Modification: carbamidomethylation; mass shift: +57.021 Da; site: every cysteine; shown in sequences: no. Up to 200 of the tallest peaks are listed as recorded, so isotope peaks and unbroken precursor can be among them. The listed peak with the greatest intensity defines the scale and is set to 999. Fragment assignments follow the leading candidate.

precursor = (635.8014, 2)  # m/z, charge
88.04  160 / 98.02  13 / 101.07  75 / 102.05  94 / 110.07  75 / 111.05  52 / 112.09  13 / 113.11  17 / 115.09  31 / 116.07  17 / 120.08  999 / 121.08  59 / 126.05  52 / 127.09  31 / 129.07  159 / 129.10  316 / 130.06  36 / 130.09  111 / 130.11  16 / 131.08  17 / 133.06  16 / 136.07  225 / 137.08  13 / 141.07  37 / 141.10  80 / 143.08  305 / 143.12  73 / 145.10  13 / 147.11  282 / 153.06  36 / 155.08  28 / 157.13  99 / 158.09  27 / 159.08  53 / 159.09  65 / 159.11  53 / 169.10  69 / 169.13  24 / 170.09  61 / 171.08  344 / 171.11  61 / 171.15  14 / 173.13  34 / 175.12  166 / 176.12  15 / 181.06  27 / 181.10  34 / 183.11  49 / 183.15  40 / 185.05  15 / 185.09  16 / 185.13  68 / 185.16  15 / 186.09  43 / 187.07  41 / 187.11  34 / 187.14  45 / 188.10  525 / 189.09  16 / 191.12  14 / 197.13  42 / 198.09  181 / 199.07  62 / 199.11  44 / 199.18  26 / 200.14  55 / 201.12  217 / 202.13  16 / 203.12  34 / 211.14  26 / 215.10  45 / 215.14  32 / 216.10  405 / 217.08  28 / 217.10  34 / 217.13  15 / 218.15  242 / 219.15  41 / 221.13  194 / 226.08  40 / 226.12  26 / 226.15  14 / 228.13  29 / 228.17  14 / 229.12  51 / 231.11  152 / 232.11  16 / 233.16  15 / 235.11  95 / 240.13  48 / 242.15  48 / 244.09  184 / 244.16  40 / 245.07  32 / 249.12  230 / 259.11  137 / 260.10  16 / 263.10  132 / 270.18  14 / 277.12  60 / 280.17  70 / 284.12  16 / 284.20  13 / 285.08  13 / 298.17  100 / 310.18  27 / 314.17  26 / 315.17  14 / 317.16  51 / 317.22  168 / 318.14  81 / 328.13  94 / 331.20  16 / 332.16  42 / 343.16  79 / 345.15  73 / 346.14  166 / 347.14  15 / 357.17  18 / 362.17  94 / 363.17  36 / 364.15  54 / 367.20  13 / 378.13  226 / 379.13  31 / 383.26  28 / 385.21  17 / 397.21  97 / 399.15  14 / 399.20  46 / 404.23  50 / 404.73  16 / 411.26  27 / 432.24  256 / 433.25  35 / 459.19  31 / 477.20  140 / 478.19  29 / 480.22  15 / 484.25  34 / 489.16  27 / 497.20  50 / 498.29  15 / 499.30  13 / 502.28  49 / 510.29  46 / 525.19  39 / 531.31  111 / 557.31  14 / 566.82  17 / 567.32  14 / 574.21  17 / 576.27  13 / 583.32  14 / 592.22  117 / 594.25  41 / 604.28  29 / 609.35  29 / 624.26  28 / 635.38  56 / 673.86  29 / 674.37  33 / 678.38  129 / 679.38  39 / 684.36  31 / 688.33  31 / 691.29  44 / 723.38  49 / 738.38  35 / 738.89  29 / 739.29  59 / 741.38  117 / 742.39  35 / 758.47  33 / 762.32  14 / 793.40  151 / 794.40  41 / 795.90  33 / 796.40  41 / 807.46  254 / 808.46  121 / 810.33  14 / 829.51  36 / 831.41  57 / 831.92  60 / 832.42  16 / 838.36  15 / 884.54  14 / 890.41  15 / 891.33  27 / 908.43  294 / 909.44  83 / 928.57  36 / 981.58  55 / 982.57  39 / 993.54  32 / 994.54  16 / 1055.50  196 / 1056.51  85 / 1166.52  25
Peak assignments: 147.11 y1, 218.15 y2, 317.22 y3, 432.24 y4, 531.31 y5, 678.38 y6, 793.40 y7, 397.21 y7(2+), 908.43 y8, 1055.50 y9, 216.10 b2, 363.17 b3, 478.19 b4, 129.10 y1-18, 130.09 y1-17, 200.14 y2-18, 201.12 y2-17, 198.09 b2-18, 199.07 b2-17, 345.15 b3-18, 346.14 b3-17, 188.10 a2, 143.12 int VA-28, 171.11 int VA, 187.11 int VD-28, 215.10 int VD, 221.13 int TF-28, 231.11 int TF-18, 235.11 int FD-28, 249.12 int TF, 263.10 int FD, 314.17 int VDV, 362.17 int DFV, 364.15 int TFD, 378.13 int FDD, 385.21 int VDVA, 477.20 int DDFV, 525.19 int FDDF, 88.04 immonium D, 120.08 immonium F, 121.08 immonium F isotope, 130.11 y1-18 isotope, 202.13 y2-17 isotope, 232.11 int TF-18 isotope, 347.14 b3-17 isotope, 379.13 int FDD isotope, 433.25 y4 isotope, 679.38 y6 isotope, 794.40 y7 isotope, 909.44 y8 isotope, 1056.51 y9 isotope
Match: NTFDDFVDVAK 99%
Molecular formula: C57H83N13O20; Calculated monoisotopic mass: 1269.5877 Da; Precursor error: +0.4 ppm; Matched intensity: 51%; Backbone bonds with an ion: 9 of 10; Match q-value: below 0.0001; From protein: Prolyl endopeptidase (PHATRDRAFT_24161, B7GEE0); Location: 640-650; Species: Phaeodactylum tricornutum; Order not fixed by the main ion series: N1-T2

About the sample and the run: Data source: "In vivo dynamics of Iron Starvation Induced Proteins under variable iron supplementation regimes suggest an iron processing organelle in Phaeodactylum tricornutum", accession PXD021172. The origin of the sample is Phaeodactylum tricornutum. Sample details: material: cells. Enzymatic digestion was performed using trypsin. The spectra were recorded on Q Exactive Plus.